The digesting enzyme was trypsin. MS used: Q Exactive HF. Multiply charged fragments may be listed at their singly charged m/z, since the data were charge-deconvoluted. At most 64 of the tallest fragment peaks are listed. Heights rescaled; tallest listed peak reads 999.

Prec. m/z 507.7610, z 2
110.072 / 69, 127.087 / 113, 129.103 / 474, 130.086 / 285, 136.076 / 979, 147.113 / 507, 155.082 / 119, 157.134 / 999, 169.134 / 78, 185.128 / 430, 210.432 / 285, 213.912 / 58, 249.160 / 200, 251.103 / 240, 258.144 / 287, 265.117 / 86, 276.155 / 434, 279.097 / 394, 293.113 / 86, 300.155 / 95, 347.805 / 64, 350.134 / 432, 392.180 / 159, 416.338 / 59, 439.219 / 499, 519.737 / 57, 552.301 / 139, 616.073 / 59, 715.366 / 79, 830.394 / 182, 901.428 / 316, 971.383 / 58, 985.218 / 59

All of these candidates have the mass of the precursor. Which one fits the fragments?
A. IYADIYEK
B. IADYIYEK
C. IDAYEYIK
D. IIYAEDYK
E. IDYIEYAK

Result: B, IADYIYEK. Looking at matched b and y ions, we get 5 for A, 9 for B, 5 for C, 2 for D and 3 for E.

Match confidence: near certain, 99%
Fragment ions: y1-H2O 129.103 | y1-NH3 130.086 | imm. Y 136.076 | y1 147.113 | a2 157.134 | b2 185.128 | internal DY-CO 251.103 | y2-H2O 258.144 | internal YE-CO 265.117 | y2 276.155 | internal DY 279.097 | internal YE 293.113 | b3 300.155 | internal ADY 350.134 | internal DYI 392.180 | y3 439.219 | y4 552.301 | y5 715.366 | y6 830.394 | y7 901.428